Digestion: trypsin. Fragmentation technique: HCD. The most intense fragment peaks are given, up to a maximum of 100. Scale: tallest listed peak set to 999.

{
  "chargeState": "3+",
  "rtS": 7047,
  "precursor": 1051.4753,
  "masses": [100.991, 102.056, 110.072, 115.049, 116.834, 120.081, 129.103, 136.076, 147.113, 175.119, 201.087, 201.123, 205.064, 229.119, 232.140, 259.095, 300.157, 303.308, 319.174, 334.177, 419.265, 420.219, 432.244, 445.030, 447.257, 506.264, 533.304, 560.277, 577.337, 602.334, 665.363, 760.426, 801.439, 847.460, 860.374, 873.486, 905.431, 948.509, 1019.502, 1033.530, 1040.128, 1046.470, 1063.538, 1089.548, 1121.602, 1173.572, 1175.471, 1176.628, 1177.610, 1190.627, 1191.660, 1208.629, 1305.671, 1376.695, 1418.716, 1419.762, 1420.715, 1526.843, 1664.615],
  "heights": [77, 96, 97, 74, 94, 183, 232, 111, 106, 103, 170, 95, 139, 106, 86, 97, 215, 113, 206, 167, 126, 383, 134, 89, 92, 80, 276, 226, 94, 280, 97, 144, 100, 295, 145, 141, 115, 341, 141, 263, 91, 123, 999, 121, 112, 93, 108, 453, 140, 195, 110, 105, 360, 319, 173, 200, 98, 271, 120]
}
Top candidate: LDALM(+15.99)GNEGEEEEDDLAEIDTSNIITSGR
Certainty: 0.99
Mass error: +1.7 ppm
Cleavages seen: 17 of 28
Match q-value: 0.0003
Neutral mass: 3151.404 Da
Order not fixed by the main ion series: L1-D2, L4-M5, G6-E8, G9-E11, E12-L16, N23-I24
Annotated peaks: y1 175.119 | y2 232.140 | y3 319.174 | y4 420.219 | y5 533.304 | y7 760.426 | y8 847.460 | y9 948.509 | y10 1063.538 | y11 1176.628 | y12 1305.671 | y13 1376.695 | b2 229.119 | b3 300.157 | b5 560.277 | b8 860.374 | b11 1175.471 | a2 201.123 | internal-AE 201.087 | internal-M(+15.99)G 205.064 | internal-EE 259.095 | Imm-E 102.056